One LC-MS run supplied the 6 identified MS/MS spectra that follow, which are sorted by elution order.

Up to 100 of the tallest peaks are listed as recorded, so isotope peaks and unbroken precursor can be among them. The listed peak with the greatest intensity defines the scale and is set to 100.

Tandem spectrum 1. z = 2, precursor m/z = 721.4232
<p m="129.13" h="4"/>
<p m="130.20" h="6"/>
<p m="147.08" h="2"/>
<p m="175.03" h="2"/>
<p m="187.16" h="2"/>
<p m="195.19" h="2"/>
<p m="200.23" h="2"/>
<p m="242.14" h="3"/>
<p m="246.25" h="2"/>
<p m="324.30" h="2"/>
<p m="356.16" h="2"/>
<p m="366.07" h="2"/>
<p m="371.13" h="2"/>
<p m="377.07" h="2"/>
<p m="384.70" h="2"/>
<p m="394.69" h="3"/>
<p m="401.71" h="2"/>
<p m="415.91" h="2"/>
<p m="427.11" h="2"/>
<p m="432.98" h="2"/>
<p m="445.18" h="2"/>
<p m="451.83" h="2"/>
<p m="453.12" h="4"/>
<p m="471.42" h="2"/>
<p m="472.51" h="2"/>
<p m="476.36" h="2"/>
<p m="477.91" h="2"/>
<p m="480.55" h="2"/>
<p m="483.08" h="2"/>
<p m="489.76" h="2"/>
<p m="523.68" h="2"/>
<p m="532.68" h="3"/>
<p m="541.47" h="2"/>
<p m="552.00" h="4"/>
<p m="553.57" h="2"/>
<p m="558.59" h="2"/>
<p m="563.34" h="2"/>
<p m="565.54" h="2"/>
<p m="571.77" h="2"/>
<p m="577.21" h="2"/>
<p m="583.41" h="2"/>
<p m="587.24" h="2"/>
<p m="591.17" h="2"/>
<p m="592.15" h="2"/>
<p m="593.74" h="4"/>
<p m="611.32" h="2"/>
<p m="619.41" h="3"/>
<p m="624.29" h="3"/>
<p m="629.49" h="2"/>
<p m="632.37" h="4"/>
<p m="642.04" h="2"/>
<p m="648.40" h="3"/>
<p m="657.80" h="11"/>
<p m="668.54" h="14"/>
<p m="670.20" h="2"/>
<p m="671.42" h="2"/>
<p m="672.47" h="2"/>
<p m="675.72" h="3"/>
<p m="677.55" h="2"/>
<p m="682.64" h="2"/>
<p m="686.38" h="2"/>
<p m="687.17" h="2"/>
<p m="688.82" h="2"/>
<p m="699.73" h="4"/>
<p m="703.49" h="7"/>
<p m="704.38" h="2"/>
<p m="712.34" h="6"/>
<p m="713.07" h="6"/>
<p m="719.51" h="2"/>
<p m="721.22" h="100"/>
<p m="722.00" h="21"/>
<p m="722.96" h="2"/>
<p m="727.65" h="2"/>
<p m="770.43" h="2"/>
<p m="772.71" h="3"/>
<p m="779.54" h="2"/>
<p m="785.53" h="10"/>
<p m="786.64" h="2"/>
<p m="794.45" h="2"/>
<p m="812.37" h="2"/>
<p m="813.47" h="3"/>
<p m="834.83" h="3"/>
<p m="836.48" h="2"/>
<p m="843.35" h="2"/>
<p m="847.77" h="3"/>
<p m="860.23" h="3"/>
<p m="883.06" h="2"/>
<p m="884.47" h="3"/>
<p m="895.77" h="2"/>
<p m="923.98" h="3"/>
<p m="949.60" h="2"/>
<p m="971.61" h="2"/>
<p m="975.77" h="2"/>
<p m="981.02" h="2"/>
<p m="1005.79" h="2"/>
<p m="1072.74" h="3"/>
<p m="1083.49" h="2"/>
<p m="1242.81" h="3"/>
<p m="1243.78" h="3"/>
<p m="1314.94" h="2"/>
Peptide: KAVATSVPIETAVR (almost certain, 99%)
Precursor mass error: +1.3 ppm
Fragment matches: y_13²⁺ at 657.80; y_7 at 785.53; precursor-H2O²⁺ at 712.34; y_12 at 1242.81; y_10 at 1072.74; y_8 at 884.47; y_12 isotope at 1243.78; y_9 at 971.61; y_1 at 175.03; b_6-NH3 at 541.47; b_2 at 200.23; b_5 at 471.42; y_7 isotope at 786.64

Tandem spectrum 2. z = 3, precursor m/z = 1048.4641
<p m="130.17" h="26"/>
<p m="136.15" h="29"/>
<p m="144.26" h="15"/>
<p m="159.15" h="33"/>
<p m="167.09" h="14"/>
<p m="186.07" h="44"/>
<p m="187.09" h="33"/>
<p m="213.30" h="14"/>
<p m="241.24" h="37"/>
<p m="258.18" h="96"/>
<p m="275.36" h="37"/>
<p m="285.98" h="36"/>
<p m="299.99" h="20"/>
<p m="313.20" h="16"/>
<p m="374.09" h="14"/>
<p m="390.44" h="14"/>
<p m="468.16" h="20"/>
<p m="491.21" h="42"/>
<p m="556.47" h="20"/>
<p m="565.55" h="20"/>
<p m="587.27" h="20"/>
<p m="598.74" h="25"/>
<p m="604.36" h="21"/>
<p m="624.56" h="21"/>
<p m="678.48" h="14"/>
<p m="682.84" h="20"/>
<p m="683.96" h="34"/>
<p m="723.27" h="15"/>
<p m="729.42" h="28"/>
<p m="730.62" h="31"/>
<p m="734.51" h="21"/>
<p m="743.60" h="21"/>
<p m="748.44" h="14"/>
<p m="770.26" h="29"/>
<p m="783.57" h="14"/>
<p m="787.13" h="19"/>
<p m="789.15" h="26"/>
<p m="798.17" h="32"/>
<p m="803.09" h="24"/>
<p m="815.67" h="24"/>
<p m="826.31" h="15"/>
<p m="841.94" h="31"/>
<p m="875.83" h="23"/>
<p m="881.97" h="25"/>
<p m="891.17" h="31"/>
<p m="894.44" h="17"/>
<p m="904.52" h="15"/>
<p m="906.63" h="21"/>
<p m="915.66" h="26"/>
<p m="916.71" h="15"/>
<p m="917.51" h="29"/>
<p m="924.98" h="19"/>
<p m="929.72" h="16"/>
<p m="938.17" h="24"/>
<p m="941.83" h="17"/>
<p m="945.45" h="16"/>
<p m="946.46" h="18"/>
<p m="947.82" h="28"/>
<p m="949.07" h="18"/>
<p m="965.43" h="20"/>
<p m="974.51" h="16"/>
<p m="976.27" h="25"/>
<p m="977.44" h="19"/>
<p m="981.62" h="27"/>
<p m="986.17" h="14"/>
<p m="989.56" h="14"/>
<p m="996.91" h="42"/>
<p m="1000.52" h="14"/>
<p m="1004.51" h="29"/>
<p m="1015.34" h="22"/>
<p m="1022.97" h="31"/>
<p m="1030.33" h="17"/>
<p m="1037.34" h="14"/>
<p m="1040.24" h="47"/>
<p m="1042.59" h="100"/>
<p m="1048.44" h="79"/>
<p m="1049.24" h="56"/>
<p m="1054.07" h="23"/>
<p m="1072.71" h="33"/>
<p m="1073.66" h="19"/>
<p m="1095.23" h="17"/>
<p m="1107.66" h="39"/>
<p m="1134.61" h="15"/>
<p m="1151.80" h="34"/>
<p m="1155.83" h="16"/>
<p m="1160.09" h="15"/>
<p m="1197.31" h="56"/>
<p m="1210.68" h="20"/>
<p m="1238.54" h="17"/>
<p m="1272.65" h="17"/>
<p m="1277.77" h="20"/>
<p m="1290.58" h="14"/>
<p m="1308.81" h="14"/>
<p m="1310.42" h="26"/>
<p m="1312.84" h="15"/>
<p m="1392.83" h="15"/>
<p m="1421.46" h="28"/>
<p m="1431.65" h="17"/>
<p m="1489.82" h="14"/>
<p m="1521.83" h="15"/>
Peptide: WVYQM(ox)TPHDEWDFDGINEM(ox)ILTDQK (highly likely, 95%)
Precursor mass error: +0.5 ppm
Fragment matches: precursor-H2O³⁺ at 1042.59; a_2 at 258.18; y_4 at 491.21; y_9 at 1107.66; y_2 at 275.36; b_2 at 285.98; imm. W at 159.15; imm. Y at 136.15; y_13²⁺ at 770.26; y_1-NH3 at 130.17; b_12²⁺ at 803.09; y_5 at 604.36; y_20²⁺ at 1210.68; y_11 at 1277.77; b_7-H2O at 904.52; y_12 at 1392.83; y_19²⁺ at 1160.09; b_11 at 1489.82

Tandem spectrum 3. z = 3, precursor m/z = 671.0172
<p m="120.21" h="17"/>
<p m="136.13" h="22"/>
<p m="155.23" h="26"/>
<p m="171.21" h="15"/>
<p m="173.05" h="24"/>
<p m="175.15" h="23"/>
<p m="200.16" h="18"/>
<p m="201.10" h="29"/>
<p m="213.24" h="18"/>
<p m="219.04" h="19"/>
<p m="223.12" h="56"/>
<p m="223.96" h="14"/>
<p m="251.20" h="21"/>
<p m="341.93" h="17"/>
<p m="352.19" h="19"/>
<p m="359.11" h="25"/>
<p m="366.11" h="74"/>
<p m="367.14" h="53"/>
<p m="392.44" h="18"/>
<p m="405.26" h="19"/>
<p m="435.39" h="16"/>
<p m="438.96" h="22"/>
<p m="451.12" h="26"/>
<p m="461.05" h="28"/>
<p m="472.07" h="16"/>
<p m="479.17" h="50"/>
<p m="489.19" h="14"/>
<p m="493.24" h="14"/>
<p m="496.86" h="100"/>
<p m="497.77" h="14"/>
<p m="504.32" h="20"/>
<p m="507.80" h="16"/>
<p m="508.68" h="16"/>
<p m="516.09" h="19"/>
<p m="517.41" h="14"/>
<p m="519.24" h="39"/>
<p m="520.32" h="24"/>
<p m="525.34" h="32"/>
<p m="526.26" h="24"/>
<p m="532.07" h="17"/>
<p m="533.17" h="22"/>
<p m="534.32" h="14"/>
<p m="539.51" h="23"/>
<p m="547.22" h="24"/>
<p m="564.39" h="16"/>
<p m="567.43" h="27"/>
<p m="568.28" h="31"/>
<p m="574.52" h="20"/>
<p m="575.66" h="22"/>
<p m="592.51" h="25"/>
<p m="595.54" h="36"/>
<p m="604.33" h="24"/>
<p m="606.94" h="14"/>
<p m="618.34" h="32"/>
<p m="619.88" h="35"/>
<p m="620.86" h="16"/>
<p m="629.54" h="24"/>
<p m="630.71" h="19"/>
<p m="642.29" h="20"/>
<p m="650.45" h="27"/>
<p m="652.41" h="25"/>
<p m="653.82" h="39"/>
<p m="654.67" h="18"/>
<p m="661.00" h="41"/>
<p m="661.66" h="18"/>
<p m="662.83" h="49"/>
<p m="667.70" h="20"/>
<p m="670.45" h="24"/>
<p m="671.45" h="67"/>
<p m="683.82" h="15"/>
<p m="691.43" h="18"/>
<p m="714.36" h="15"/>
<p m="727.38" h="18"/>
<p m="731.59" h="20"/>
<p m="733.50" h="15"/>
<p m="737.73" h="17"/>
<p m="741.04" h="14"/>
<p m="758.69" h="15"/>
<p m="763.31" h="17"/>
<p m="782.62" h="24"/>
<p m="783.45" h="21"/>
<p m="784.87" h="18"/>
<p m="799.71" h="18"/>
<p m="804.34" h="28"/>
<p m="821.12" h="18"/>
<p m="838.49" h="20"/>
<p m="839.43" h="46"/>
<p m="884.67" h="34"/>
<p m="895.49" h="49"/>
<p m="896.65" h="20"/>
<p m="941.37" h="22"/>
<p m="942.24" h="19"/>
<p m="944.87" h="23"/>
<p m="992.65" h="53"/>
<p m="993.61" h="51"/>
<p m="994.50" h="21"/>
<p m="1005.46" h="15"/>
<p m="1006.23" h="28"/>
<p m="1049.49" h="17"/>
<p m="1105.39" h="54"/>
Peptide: SYDLIVIGTGPGGYVC(cam)AIR (almost certain, 99%)
Precursor mass error: +2.6 ppm
Fragment matches: y_9²⁺ at 496.86; b_3 at 366.11; a_2 at 223.12; b_4 at 479.17; y_8 at 895.49; y_13²⁺ at 661.00; y_4 at 519.24; y_10²⁺ at 525.34; y_5 at 618.34; b_7 at 804.34; y_12²⁺ at 604.33; y_1 at 175.15; imm. Y at 136.13; y_8 isotope at 896.65; y_7 at 838.49; b_6 at 691.43; y_10 at 1049.49

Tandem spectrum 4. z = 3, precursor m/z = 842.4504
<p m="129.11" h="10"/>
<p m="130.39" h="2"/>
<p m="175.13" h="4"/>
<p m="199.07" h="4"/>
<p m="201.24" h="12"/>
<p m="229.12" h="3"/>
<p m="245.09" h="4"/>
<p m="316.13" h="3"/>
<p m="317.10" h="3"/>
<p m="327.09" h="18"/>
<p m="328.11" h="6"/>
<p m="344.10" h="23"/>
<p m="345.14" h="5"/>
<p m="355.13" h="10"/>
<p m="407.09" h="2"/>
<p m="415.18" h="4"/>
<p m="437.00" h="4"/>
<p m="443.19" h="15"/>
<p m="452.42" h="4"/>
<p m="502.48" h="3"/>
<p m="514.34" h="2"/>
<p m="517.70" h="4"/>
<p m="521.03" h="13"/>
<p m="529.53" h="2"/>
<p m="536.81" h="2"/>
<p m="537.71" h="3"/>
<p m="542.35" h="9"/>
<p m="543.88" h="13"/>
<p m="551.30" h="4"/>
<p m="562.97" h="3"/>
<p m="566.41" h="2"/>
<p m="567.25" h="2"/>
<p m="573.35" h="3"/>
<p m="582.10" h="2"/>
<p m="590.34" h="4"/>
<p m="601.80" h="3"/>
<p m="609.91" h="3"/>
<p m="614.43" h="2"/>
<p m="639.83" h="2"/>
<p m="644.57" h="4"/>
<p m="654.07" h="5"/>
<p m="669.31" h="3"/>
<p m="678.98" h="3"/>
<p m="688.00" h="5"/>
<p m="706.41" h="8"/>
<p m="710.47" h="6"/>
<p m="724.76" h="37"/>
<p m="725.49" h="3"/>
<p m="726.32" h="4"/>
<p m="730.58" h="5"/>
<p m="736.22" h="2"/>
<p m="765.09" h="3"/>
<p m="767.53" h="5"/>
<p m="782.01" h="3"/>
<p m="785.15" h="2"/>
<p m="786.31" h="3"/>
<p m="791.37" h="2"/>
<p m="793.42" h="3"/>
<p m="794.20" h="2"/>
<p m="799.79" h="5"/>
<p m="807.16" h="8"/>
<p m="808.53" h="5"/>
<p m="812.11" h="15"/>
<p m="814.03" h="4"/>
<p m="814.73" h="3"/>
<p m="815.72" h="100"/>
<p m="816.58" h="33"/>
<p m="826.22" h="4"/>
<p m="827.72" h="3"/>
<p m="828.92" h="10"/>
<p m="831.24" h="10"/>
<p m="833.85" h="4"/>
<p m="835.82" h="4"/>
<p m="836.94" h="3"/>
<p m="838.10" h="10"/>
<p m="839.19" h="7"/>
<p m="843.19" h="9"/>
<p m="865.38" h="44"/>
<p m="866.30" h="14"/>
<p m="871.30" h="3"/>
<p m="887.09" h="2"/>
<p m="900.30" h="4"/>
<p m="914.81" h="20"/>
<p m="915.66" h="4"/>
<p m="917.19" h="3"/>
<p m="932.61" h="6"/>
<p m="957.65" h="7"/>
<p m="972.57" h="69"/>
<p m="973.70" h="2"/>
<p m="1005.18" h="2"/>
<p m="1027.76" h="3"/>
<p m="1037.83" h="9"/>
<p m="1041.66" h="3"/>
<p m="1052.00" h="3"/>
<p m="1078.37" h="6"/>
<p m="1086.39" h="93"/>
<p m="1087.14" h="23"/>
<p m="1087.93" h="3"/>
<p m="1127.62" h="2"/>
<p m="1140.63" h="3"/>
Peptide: (pyro)-QSGVPMDVVPLLHEPGRPPLTFR (almost certain, 99%)
Precursor mass error: +1.3 ppm
Fragment matches: y_14²⁺ at 815.72; y_19²⁺ at 1086.39; y_15²⁺ at 865.38; y_19³⁺ at 724.76; y_16²⁺ at 914.81; a_4 at 327.09; y_9²⁺ at 521.03; b_4 at 355.13; y_18²⁺ at 1037.83; y_1 at 175.13; b_2 at 199.07

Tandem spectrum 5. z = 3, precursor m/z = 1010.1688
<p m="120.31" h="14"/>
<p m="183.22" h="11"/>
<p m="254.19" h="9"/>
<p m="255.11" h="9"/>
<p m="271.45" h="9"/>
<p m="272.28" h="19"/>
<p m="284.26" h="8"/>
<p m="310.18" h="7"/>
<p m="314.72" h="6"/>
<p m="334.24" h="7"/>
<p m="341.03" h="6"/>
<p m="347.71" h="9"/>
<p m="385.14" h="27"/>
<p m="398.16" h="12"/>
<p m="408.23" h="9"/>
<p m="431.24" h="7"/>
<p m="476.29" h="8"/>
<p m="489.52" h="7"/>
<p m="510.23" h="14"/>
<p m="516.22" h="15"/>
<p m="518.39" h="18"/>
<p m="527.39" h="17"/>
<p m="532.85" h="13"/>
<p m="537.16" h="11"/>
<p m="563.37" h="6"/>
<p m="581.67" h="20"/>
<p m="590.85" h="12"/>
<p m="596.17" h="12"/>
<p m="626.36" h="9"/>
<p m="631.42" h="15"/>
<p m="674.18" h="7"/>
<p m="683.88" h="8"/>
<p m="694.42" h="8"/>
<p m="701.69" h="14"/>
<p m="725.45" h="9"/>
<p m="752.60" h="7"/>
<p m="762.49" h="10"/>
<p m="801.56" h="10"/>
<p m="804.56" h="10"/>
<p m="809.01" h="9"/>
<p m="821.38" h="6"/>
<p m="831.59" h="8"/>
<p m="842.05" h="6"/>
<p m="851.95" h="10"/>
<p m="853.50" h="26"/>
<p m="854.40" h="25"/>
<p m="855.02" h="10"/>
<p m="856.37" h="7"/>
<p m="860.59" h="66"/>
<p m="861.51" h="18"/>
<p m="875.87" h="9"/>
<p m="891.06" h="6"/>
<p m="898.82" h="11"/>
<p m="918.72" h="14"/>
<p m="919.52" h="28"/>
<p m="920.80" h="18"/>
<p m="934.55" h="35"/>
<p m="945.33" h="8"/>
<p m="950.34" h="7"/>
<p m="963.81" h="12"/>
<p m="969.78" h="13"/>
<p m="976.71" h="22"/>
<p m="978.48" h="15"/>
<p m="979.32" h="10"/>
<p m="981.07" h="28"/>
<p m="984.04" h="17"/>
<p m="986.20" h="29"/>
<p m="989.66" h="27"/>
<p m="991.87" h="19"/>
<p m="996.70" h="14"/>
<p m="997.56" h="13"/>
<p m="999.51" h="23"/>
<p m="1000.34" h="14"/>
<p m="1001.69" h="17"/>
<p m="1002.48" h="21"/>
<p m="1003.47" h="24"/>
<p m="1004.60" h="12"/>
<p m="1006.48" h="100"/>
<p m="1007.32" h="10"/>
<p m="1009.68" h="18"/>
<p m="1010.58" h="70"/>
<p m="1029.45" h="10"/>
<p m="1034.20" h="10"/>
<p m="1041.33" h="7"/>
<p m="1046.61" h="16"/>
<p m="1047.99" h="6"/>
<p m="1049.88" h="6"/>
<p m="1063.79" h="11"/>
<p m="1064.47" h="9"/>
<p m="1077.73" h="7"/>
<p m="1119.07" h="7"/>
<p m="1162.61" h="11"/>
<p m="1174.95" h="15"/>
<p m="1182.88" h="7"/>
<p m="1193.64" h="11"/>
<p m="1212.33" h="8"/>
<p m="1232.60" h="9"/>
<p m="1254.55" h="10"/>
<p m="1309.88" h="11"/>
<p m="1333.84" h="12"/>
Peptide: HLTVIEC(cam)PIVFPGENEFGASSIDMLPR (almost certain, 99%)
Precursor mass error: +0.4 ppm
Fragment matches: y_16²⁺ at 860.59; y_9 at 989.66; y_3 at 385.14; b_7 at 853.50; y_2 at 272.28; y_10 at 1046.61; y_5 at 631.42; y_4 at 516.22; b_16²⁺ or y_8 at 918.72; imm. F at 120.31; b_10 at 1162.61; b_11 at 1309.88; y_11 at 1193.64; b_9 at 1063.79; y_2-H2O at 254.19; y_7 at 831.59; b_3-H2O at 334.24

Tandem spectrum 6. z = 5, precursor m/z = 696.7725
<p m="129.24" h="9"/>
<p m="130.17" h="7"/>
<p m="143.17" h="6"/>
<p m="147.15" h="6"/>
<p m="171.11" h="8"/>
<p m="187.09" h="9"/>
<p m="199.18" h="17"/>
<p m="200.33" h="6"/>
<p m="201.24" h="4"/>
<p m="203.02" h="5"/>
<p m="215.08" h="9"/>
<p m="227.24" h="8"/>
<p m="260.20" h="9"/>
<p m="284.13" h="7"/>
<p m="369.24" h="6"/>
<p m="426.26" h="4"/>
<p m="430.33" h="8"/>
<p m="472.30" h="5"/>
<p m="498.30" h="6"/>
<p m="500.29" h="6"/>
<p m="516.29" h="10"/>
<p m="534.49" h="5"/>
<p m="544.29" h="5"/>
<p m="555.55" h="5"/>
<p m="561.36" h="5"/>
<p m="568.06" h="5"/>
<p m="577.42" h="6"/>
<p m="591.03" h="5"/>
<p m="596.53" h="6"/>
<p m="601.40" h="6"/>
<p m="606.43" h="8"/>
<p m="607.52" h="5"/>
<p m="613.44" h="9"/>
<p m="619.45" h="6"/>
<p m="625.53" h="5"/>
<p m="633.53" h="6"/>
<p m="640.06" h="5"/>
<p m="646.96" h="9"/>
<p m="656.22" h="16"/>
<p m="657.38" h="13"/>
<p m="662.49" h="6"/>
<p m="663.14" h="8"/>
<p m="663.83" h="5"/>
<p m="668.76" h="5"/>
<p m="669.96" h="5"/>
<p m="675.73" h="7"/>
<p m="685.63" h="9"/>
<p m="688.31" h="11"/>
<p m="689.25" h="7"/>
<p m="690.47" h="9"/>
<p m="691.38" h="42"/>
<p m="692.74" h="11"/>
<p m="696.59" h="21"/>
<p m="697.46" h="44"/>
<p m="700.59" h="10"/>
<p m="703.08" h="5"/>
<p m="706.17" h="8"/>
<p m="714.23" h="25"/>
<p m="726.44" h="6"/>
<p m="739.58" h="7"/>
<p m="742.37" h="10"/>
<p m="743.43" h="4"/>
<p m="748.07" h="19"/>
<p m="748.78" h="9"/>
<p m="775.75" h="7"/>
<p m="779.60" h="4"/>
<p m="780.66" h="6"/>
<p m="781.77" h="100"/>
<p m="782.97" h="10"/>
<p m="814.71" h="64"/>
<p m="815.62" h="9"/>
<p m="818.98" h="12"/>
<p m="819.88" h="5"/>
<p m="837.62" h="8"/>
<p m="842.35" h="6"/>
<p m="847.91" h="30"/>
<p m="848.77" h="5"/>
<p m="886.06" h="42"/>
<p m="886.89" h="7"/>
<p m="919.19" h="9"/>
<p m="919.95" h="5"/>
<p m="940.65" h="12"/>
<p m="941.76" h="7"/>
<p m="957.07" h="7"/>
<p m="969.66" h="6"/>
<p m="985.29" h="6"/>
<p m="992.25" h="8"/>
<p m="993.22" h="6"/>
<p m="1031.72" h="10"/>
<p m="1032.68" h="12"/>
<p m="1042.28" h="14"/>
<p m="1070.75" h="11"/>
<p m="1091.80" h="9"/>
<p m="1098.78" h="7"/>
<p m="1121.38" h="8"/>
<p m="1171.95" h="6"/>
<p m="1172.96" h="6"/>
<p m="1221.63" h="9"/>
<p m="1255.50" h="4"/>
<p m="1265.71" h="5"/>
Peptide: ILGITDLVDVVTTSDDADRSKPHPDIFEAVLK (almost certain, 99%)
Precursor mass error: +1.9 ppm
Fragment matches: y_21³⁺ at 781.77; y_22³⁺ at 814.71; y_24³⁺ at 886.06; y_23³⁺ at 847.91; y_19³⁺ at 714.23; y_20³⁺ at 748.07; a_2 or b_4²⁺ at 199.18; y_14²⁺ at 818.98; b_9 at 940.65; y_6-H2O at 688.31; y_19²⁺ at 1070.75; y_9²⁺ at 516.29; y_9 at 1031.72; b_6 at 613.44; y_2 at 260.20; y_1-H2O at 129.24; y_25³⁺ at 919.19; y_17³⁺ at 646.96; y_4 at 430.33; b_2 at 227.24; b_9 isotope at 941.76; b_3 at 284.13; b_7 at 726.44; y_17²⁺ at 969.66; y_1 at 147.15; b_5 at 498.30; y_11 at 1265.71

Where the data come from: Biological source: Methylorubrum extorquens PA1. Sample details: strain: PA1; material: bacterial cells; setting: in planta (Arabidopsis thaliana phyllosphere). Enzyme used for proteolysis: trypsin. Recorded with HCD fragmentation (instrument: Orbitrap Fusion). Fragment masses are of low resolution, good to about 0.5 m/z.